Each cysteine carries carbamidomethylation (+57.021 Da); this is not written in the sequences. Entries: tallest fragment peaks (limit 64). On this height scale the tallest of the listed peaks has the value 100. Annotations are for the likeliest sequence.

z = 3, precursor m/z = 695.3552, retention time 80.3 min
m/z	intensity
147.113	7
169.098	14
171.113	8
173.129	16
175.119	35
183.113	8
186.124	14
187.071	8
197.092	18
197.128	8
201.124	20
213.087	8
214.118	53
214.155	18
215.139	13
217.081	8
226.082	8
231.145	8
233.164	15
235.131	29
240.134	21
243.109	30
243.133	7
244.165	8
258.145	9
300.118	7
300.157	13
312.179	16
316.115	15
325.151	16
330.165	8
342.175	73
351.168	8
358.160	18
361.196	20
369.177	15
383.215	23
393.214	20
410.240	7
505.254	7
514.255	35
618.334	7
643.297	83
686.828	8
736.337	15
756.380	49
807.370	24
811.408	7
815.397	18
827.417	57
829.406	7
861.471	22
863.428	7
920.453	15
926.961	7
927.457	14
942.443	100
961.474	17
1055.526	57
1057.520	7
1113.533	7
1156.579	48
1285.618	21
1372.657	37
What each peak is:
* 175.119 = y(1) +R
* 312.179 = y(2) +H
* 383.215 = y(3) +A
* 514.255 = y(4) +M
* 643.297 = y(5) +E
* 756.380 = y(6) +I
* 827.417 = y(7) +A
* 942.443 = y(8) +D
* 1055.526 = y(9) +L
* 1156.579 = y(10) +T
* 1285.618 = y(11) +E
* 1372.657 = y(12) +S
* 686.828 = y(12)^2
* 815.397 = y(15)^2 +GSL
* 214.118 = b(2) +VN
* 342.175 = b(3) +Q
* 863.428 = y(16)-17^2
* 926.961 = y(17)-18^2
* 927.457 = y(17)-17^2
* 197.092 = b(2)-17
* 325.151 = b(3)-17
* 186.124 = a(2)
* 171.113 = internal IG
* 173.129 = internal SL-28
* 183.113 = internal SL-18
* 187.071 = internal DA
* 197.128 = internal TL-18
* 201.124 = internal SL
* 215.139 = internal TL
* 217.081 = internal SE
* 240.134 = internal IGS-18
* 243.109 = internal NQ
* 243.133 = internal IE
* 258.145 = internal IGS
* 300.157 = internal LDA
* 330.165 = internal LSE
Top hit: VNQIGSLSETLDAIEMAHR
P(correct): 99%
Mods: none; Molecular formula: C87H146N26O31S; Matched intensity: 73%; Measured neutral mass: 2083.044 Da; Residues the ladder does not order: V1-N2, G5-L7

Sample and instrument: The sample: organism: human gut metagenome; material: feces; clinical group: healthy; extract: protein fraction from sequential DNA/RNA/protein extraction, in-gel tryptic digest. Proteins were digested with trypsin. What were the spectra measured on? Q Exactive HF.